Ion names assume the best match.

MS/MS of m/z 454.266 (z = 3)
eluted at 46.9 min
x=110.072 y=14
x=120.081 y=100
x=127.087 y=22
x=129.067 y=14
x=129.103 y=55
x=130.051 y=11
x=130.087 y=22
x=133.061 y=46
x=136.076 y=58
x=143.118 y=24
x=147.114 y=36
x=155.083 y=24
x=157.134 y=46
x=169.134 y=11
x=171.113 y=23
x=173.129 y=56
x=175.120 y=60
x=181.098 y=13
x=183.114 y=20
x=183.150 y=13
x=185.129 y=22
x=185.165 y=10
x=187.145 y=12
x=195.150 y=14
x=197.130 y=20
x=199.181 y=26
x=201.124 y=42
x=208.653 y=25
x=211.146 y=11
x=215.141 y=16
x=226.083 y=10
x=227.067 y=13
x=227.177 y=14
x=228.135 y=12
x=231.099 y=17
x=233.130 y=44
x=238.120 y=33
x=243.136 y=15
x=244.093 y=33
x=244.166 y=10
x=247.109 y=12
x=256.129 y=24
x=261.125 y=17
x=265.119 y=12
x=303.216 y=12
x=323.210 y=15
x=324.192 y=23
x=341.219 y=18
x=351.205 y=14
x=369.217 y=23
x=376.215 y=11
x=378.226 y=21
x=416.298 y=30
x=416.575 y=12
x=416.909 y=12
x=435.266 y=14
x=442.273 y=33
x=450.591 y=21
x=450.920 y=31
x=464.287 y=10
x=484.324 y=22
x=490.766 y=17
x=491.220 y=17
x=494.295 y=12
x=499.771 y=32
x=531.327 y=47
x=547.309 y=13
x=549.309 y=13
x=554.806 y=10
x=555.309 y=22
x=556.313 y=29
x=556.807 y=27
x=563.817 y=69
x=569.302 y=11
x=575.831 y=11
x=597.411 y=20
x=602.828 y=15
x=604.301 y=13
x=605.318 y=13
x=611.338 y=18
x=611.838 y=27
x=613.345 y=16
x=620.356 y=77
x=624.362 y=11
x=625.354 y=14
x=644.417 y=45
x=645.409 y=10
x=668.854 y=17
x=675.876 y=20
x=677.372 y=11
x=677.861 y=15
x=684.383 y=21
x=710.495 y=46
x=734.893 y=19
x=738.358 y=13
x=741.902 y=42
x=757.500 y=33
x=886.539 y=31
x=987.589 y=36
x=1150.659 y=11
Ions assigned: 175.120 -> y1 | 303.216 -> y2 | 416.298 -> y3 | 208.653 -> y3++ | 531.327 -> y4 | 644.417 -> y5 | 757.500 -> y6 | 886.539 -> y7 | 987.589 -> y8 | 494.295 -> y8++ | 1150.659 -> y9 | 575.831 -> y9++ | 624.362 -> y10++ | 416.575 -> y10+++ | 211.146 -> b2 | 604.301 -> b5 | 435.266 -> y7-NH3++ | 183.150 -> a2 | 136.076 -> immonium Y | 416.909 -> y10+++ iso1
Candidates, best first:
  LPYTEILDLKR 0.99
Calculated monoisotopic mass: 1359.7762 Da
Matched intensity: 21%
Bond coverage: 10 of 10
Precursor neutral mass: 1359.776 Da

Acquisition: The proteins underwent trypsin digestion. Fragmentation method: HCD.